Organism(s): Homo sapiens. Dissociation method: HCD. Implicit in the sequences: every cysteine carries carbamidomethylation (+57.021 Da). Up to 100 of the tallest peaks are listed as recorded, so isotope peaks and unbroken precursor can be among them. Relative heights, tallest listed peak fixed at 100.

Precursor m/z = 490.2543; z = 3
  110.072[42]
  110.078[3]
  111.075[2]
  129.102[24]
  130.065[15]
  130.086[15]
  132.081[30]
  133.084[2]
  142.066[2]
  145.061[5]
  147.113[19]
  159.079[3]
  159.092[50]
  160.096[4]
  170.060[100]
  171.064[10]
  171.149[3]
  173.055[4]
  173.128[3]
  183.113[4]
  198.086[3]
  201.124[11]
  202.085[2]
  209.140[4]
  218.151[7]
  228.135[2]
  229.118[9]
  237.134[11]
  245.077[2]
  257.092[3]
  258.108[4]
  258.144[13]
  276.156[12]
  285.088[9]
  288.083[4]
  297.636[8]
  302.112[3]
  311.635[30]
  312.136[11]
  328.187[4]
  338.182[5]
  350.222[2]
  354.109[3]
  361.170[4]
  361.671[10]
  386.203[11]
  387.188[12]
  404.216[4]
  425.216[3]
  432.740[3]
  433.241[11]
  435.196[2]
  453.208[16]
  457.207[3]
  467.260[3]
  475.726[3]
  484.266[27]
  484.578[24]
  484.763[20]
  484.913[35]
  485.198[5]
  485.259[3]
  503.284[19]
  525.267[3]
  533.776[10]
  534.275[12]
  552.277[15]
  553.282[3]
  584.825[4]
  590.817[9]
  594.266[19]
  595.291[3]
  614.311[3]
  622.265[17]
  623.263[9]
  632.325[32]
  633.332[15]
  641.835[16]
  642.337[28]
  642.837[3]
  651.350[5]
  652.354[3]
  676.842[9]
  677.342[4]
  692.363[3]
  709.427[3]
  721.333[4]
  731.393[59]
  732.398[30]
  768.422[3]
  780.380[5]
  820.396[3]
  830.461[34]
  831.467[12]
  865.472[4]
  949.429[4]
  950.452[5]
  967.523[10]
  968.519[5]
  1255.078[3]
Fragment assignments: [(147.113, "y1 +K"), (276.156, "y2 +E"), (404.216, "y3 +Q"), (503.284, "y4 +V"), (632.325, "y5 +E"), (731.393, "y6 +V"), (830.461, "y7 +V"), (967.523, "y8 +H"), (484.266, "y8^2+"), (641.835, "y11^2+ +DSI"), (302.112, "b2 +WD"), (129.102, "y1-18"), (130.086, "y1-17"), (258.144, "y2-18"), (386.203, "y3-18"), (387.188, "y3-17"), (614.311, "y5-18"), (484.578, "prec-17^3+"), (328.187, "int(VVE)"), (338.182, "int(SIH)"), (350.222, "int(IHV)"), (453.208, "int(DSIH)"), (110.072, "immonium H"), (159.092, "immonium W"), (111.075, "immonium H isotope"), (160.096, "immonium W isotope"), (484.763, "y8^2+ isotope"), (484.913, "prec-17^3+ isotope"), (633.332, "y5 isotope"), (732.398, "y6 isotope"), (831.467, "y7 isotope"), (968.519, "y8 isotope")]
Proposed peptides:
#1 WDSIHVVEVQEK	almost certain
Mods: none
Molecular formula: C66H101N17O21
Error: +3.6 ppm
Bonds covered: 10 of 11
Source protein: F-actin-capping protein subunit beta (CAPZB, P47756)
Protein positions: 148-159
Organism: Homo sapiens
Measured neutral mass: 1467.741 Da